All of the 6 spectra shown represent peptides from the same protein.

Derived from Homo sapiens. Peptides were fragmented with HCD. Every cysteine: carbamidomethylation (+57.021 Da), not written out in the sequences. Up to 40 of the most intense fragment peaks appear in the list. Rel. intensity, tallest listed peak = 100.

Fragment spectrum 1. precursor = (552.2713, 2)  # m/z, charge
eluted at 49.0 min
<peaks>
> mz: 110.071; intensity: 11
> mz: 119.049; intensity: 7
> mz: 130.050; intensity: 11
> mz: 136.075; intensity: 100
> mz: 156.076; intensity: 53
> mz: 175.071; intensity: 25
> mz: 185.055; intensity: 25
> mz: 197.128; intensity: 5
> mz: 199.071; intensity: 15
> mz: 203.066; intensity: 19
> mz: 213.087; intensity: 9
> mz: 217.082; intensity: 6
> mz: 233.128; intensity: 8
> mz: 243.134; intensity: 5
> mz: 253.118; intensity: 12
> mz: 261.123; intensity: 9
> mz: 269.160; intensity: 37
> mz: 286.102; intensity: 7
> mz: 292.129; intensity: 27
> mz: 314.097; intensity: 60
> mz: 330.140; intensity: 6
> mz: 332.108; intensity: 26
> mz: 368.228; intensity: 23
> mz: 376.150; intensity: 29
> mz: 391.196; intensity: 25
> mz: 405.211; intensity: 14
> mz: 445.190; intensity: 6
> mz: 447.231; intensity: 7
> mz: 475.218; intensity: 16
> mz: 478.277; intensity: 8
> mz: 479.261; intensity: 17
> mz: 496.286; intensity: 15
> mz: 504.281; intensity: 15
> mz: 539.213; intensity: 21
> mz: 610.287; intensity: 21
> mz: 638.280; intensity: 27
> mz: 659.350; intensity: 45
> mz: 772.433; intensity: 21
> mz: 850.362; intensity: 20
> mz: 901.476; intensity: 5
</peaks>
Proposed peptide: DSELYQVLH
Estimated probability: 99%
Assigned peaks:
136.075 → Imm-Y
314.097 → b3-18
156.076 → y1
659.350 → y5
269.160 → y2
292.129 → internal-YQ
332.108 → b3
185.055 → b2-18
391.196 → internal-YQV
175.071 → a2
368.228 → y3
772.433 → y6
203.066 → b2
479.261 → y4-17
496.286 → y4
199.071 → internal-SE-18
504.281 → internal-LYQV
405.211 → internal-LYQ
110.071 → Imm-H
478.277 → y4-18
217.082 → internal-SE
445.190 → b4
243.134 → internal-EL
901.476 → y7

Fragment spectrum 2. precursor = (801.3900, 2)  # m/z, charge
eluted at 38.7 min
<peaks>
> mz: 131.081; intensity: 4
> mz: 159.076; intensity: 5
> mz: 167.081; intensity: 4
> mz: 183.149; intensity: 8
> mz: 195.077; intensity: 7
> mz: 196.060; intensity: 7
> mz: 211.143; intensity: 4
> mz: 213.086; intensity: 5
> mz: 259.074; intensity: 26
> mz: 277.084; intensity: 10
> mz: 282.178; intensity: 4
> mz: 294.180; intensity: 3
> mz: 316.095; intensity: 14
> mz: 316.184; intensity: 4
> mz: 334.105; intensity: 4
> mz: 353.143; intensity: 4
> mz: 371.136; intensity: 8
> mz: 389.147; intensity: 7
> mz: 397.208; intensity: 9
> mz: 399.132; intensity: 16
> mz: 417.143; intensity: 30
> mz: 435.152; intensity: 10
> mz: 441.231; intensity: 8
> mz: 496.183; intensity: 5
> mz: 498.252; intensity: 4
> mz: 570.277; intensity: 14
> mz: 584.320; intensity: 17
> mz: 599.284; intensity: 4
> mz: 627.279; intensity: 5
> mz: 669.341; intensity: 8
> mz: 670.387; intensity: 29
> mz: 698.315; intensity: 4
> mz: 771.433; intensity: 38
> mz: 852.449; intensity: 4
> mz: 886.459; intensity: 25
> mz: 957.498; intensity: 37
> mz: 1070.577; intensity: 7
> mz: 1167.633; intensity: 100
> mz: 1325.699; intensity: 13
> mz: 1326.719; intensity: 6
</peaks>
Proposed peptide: EM(ox)GTPLADTPTRPVT
Estimated probability: 90%
Assigned peaks:
1167.633 → y11
771.433 → y7
957.498 → y9
417.143 → b4-18
670.387 → y6
259.074 → b2-18
886.459 → y8
584.320 → y11^2
316.095 → b3-18
1325.699 → y13
277.084 → b2
435.152 → b4
397.208 → internal-PLAD
183.149 → internal-PL-28
1070.577 → y10
159.076 → internal-GT
627.279 → b6-18
213.086 → b2-64
211.143 → internal-PL
131.081 → internal-GT-28
282.178 → internal-PLA
334.105 → b3
698.315 → b7-18
316.184 → y3
498.252 → internal-PLADT

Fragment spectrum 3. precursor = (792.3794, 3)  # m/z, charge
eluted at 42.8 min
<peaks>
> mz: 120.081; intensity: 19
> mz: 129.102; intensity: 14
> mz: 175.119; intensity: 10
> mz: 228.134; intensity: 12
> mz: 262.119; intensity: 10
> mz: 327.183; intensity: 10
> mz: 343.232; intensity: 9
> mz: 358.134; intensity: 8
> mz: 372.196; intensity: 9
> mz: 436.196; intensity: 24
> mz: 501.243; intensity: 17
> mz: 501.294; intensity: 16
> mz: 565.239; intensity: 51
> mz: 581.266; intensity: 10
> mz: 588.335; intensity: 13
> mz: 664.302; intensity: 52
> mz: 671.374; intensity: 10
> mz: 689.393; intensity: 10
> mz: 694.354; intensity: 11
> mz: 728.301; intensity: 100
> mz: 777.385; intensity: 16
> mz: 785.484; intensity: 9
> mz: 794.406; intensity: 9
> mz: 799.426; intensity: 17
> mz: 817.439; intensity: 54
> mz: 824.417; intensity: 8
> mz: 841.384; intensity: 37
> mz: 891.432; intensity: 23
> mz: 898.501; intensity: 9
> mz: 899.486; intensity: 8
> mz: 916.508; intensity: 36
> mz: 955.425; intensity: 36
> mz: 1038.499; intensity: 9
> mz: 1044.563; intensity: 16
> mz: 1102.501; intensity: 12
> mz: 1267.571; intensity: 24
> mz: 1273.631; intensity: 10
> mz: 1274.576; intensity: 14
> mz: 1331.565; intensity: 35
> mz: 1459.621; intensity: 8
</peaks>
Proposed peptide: KTISASTQVQGGDFNLYENM(ox)R
Estimated probability: 99%
Assigned peaks:
728.301 → y5
817.439 → b8
664.302 → y5-64
565.239 → y4
841.384 → y6
916.508 → b9
955.425 → y7
1331.565 → y11
1267.571 → y11-64
436.196 → y3
891.432 → y7-64
120.081 → Imm-F
799.426 → b8-18
501.243 → y4-64
777.385 → y6-64
1044.563 → b10
588.335 → b6
228.134 → internal-QV
1102.501 → y8
1273.631 → b13
262.119 → internal-FN
671.374 → b7-18
175.119 → y1
372.196 → y3-64
343.232 → b3
898.501 → b9-18
1038.499 → y8-64
358.134 → internal-QGGD
824.417 → b16^2
1459.621 → y12
899.486 → b9-17

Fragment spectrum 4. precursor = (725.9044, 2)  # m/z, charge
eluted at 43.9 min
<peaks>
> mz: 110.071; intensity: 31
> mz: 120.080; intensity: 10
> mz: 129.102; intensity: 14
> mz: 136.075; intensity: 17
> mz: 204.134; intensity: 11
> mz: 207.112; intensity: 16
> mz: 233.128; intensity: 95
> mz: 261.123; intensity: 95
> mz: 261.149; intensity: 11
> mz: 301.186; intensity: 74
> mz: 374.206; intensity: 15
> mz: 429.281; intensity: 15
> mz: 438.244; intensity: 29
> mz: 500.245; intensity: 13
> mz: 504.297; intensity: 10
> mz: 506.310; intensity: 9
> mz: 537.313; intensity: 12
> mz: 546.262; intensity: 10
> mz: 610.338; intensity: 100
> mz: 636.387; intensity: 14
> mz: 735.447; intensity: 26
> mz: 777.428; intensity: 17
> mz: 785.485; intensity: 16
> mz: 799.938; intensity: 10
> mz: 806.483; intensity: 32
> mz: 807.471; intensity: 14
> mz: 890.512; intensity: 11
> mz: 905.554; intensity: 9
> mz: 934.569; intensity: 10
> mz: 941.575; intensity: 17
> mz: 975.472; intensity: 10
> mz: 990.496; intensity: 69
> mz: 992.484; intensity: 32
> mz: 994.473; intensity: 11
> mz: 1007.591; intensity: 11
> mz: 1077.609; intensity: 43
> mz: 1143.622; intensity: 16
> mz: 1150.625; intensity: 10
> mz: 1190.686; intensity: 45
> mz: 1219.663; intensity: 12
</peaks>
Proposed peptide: PYLGDVAVVVHPGK
Estimated probability: 99%
Assigned peaks:
233.128 → a2
261.123 → b2
301.186 → y3
1190.686 → y12
1077.609 → y11
806.483 → y8
110.071 → Imm-H
438.244 → y4
735.447 → y7
136.075 → Imm-Y
374.206 → b3
636.387 → y6
129.102 → y1-18
537.313 → y5
204.134 → y2
1150.625 → b11
905.554 → y9

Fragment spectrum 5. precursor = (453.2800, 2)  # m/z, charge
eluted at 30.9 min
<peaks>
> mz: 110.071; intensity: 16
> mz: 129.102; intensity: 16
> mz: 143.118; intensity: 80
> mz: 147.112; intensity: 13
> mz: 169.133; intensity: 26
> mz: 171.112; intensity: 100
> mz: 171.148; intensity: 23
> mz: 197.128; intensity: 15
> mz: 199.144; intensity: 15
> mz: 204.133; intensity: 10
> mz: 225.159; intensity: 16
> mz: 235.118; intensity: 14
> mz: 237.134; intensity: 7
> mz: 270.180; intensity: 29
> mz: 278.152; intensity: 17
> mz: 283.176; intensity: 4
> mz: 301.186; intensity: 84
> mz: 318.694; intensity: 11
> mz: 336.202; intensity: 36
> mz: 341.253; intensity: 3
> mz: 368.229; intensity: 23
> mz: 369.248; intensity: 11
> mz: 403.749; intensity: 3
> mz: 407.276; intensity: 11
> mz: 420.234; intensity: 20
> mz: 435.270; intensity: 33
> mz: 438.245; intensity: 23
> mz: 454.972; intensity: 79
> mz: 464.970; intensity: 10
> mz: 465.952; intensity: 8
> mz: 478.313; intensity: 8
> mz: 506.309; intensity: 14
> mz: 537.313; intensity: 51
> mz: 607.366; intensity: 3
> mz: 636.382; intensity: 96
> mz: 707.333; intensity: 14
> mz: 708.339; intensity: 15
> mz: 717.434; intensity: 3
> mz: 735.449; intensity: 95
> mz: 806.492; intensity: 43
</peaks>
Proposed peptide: VAVVVHPGK
Estimated probability: 99%
Assigned peaks:
171.112 → b2
636.382 → y6
735.449 → y7
301.186 → y3
143.118 → a2
537.313 → y5
806.492 → y8
336.202 → internal-VVH
435.270 → internal-VVVH
270.180 → b3
171.148 → internal-VV-28
438.245 → y4
368.229 → y7^2
420.234 → y4-18
129.102 → y1-18
110.071 → Imm-H
199.144 → internal-VV
235.118 → internal-HP
147.112 → y1
369.248 → b4
318.694 → y6^2
204.133 → y2
237.134 → internal-VH
283.176 → y3-18
341.253 → a4
403.749 → y8^2

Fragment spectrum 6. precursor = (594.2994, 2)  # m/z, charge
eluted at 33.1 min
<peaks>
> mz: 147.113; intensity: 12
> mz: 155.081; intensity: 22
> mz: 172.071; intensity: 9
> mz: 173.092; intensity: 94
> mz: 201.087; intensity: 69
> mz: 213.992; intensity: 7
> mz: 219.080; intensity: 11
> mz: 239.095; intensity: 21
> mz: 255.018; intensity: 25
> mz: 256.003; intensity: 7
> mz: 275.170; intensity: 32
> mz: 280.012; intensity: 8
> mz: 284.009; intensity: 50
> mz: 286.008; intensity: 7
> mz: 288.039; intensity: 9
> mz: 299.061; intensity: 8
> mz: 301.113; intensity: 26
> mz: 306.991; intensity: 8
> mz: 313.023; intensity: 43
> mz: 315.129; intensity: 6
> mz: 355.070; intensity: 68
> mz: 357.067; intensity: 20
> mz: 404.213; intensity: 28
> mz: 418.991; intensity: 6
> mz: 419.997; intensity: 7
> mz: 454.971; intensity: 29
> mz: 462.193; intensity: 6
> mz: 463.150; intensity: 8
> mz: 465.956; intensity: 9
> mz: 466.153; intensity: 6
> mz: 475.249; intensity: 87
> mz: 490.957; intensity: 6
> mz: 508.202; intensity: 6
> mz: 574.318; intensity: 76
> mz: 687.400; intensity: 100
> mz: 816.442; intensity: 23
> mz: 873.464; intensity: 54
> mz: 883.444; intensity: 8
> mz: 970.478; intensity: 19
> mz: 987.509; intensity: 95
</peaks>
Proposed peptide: AENGELVAEGAK
Estimated probability: 99%
Assigned peaks:
687.400 → y7
987.509 → y10
173.092 → a2
475.249 → y5
574.318 → y6
201.087 → b2
873.464 → y9
275.170 → y3
404.213 → y4
301.113 → internal-ENG
816.442 → y8
970.478 → y10-17
147.113 → y1
172.071 → internal-NG
315.129 → b3

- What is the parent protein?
  Dihydropyrimidinase-related protein 5 (DPYSL5, Q9BPU6).

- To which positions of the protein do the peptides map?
  DSELYQVLH (171-179), AENGELVAEGAK (192-203), KTISASTQVQGGDFNLYENMR (411-431), PYLGDVAVVVHPGK (491-504), VAVVVHPGK (496-504), EMGTPLADTPTRPVT (506-520).

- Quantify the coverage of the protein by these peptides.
  covered=71; length=564 residues; coverage=13%